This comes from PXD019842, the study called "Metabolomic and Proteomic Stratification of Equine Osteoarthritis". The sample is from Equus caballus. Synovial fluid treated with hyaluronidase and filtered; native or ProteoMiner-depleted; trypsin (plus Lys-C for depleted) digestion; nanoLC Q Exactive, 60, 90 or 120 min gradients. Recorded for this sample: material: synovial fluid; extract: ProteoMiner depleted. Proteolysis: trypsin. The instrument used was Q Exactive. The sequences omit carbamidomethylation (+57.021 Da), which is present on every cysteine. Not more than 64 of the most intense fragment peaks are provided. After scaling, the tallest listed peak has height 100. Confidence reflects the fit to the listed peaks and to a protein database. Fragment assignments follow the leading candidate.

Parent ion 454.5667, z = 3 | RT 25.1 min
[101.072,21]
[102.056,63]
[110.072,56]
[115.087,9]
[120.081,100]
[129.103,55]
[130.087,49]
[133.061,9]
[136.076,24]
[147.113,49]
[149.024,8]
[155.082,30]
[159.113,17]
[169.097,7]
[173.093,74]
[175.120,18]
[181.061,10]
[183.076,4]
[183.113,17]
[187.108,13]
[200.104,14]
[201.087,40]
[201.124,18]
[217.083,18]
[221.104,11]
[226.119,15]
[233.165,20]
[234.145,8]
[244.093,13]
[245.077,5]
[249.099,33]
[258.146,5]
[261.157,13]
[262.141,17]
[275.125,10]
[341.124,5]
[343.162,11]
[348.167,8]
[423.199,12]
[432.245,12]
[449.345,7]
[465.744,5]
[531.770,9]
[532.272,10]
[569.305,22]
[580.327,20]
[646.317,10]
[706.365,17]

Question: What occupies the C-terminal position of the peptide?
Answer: It is lysine (K).

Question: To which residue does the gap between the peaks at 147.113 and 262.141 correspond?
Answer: It works out to 115.028, which fits aspartate (D) (residue mass 115.027).

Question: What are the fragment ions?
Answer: 173.093 a_2; 102.056 Imm-E; 110.072 Imm-H; 129.103 y_1-H2O; 130.087 y_1-NH3; 147.113 y_1; 201.087 b_2; 569.305 y_5; 101.072 Imm-Q; 262.141 y_2; 706.365 y_6; 423.199 int. HGLD; 432.245 y_4; 343.162 int. VDQ; 532.272 y_9(2+) isotope; 531.770 y_9(2+); 465.744 y_8-NH3(2+); 183.076 b_2-H2O

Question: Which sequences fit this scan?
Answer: AEVDQIHHGLDK, very strong

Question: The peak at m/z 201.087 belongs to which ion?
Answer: m/z 201.087 is due to b_2, that is, the first 2 residues (AE), charge 1+.

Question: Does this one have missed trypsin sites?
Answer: Zero.

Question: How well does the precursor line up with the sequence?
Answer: With a calculated m/z of 454.5651, the error comes to +3.5 ppm.